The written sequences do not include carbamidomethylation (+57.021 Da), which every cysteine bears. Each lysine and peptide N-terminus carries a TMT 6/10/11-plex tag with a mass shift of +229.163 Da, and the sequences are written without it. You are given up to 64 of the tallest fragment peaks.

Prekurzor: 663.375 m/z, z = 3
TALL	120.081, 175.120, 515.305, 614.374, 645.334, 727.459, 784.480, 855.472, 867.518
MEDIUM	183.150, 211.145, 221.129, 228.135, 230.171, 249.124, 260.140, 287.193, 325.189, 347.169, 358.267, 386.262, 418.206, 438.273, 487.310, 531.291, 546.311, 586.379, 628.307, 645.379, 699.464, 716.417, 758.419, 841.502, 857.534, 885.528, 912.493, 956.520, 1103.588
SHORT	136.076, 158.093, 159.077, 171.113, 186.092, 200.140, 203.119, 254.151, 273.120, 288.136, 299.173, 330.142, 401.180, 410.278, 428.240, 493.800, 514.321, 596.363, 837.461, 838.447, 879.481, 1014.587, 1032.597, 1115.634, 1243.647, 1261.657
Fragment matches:
614.374 b4
855.472 y8
515.305 b3
120.081 immonium F
727.459 b5
645.334 y6
784.480 b6
867.518 b7-H2O
175.120 y1
183.150 int PI-CO
885.528 b7
956.520 y9
586.379 a4
325.189 int PIN
758.419 y7
418.206 y4
386.262 b2
531.291 y5
487.310 a3
249.124 int TF
221.129 int TF-CO
228.135 int IN
1103.588 y10
211.145 int PI
358.267 a2
628.307 y6-NH3
347.169 y3
230.171 intact tag
857.534 a7
699.464 a5
438.273 int PINL
287.193 b1
1261.657 y12
838.447 y8-NH3
428.240 y8 2+
200.140 int IN-CO
401.180 y4-NH3
330.142 y3-NH3
158.093 y1-NH3
1032.597 b8
596.363 b4-H2O
299.173 int NLA
1014.587 b8-H2O
1243.647 y12-H2O
159.077 int GT
171.113 int IG
1115.634 b9-H2O
837.461 y8-H2O
273.120 y2-NH3
Peptide: GVEVIGTFTPINLAGDR (confidence 0.99)
Modified residues: only the fixed ones | Monoisotopic mass: 1987.0941 Da | Taxon: Desulfitobacterium hafniense | Observed mass: 1987.103 Da | Order not fixed by the main ion series: G15-D16

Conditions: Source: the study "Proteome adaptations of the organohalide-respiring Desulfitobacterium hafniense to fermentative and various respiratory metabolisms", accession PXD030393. Biological source: Desulfitobacterium hafniense DCB-2. Experimental condition: strain: DCB-2; material: cells; extract: OFF-Gel peptide fraction; fraction: 01. The digestion used trypsin. Spectra from Orbitrap Fusion Lumos, fragmentation method HCD.